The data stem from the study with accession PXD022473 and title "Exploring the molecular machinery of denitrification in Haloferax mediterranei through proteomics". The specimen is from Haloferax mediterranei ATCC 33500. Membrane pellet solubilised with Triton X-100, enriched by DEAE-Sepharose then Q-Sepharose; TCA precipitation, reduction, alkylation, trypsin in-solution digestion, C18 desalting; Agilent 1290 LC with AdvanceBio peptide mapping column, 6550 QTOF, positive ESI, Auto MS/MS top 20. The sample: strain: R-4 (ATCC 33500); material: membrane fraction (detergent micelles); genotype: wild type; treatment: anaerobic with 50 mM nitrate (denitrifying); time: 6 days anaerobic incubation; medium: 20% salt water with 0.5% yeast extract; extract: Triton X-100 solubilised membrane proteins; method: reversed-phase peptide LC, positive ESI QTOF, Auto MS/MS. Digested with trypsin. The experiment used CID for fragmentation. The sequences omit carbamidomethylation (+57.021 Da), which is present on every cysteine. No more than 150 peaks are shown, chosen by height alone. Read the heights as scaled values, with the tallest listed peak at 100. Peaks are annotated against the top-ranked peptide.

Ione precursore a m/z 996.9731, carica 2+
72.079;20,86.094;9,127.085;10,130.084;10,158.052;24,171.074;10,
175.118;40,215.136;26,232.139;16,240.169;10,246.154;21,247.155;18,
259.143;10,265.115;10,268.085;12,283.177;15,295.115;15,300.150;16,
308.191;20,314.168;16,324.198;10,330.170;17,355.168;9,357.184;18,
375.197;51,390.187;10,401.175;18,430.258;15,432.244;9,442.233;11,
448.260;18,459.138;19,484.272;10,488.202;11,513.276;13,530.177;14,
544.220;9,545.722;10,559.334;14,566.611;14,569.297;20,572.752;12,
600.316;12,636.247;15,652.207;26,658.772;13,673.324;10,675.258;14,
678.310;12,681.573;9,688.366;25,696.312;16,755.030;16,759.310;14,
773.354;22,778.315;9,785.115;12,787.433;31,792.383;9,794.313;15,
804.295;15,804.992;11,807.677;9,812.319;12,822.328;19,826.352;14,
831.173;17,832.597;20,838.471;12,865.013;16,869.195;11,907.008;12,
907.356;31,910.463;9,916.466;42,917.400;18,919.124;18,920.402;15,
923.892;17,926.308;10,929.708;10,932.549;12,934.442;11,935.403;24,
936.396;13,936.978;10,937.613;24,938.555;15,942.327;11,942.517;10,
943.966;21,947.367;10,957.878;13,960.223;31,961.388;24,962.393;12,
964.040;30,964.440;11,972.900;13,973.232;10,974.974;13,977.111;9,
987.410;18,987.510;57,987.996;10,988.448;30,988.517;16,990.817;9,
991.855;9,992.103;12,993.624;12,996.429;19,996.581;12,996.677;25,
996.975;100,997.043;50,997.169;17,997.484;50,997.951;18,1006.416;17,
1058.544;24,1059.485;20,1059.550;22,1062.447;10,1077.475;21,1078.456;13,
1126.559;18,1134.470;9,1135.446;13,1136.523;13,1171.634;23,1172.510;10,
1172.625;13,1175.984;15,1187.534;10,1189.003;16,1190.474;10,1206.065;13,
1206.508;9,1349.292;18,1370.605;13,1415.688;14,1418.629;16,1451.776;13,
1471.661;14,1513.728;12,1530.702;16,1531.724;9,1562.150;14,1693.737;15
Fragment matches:
immonium V: 72.079
immonium L/I: 86.094
y1: 175.118
y2: 246.154
b3: 300.150
internal-ELA: 314.168
y3-H2O: 357.184
y3: 375.197
b6-H2O: 675.258
y6: 688.366
y7: 787.433
a7: 794.313
b7-H2O: 804.295
b7: 822.328
y8: 916.466
b8-H2O: 917.400
b8: 935.403
y9: 987.510
precursor-NH3(2+): 988.448
y9 M+1: 988.517
precursor(2+): 996.975
precursor(2+) M+1: 997.484
b9: 1006.416
y10: 1058.544
y10 M+1: 1059.550
b10: 1077.475
y11: 1171.634
b11: 1206.508
y13: 1415.688
y14-NH3: 1513.728
y14: 1530.702
Ranked matches:
1. VAEYDDELAAEVEALEAR | very strong
Molecular formula: C85H133N21O34
Calculated monoisotopic mass: 1991.9324 Da
Matched intensity: 32%
Bonds covered: 12 of 17
From protein: Protein GrpE (grpE, Q9HHC2)
Residues: 68-85
Neutral mass: 1991.932 Da
Stretches of unproven order: V1-E3, D6-E7, E13-L15